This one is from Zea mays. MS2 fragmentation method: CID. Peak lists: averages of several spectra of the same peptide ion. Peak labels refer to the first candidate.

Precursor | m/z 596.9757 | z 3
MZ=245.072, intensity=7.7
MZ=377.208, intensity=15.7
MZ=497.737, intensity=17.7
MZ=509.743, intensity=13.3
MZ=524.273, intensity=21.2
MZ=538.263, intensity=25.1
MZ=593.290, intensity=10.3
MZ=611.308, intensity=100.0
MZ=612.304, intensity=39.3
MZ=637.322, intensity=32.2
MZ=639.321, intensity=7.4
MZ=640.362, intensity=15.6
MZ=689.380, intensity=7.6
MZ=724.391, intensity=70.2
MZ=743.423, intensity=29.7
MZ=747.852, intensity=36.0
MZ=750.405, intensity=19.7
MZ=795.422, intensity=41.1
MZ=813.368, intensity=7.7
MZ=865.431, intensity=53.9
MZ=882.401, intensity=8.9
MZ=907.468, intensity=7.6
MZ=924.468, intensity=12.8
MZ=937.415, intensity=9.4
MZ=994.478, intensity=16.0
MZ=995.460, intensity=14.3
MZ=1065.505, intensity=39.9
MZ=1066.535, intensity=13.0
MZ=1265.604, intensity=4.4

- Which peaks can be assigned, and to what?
  611.308: y5+
724.391: y6+
865.431: b8+
795.422: y7+
1065.505: b10+
612.304: y5+ 13C
637.322: b6+
538.263: b5+
524.273: y4+
750.405: b7+
497.737: b9++
994.478: b9+
377.208: y3+
924.468: y8+
593.290: y5-H2O+
245.072: internal DE
1265.604: b12+

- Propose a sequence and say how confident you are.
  {"IHGETVLDEAISFTTR": "99%"}

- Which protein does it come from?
  (S)-beta-macrocarpene synthase (TPS11, Q1EG72), residues 160 to 175.

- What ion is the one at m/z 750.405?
  m/z: 750.405 | Ion: b7+ | Description: the first 7 residues (IHGETVL), charge 1+

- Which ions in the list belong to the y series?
  y3, y4, y5, y6, y7 and y8.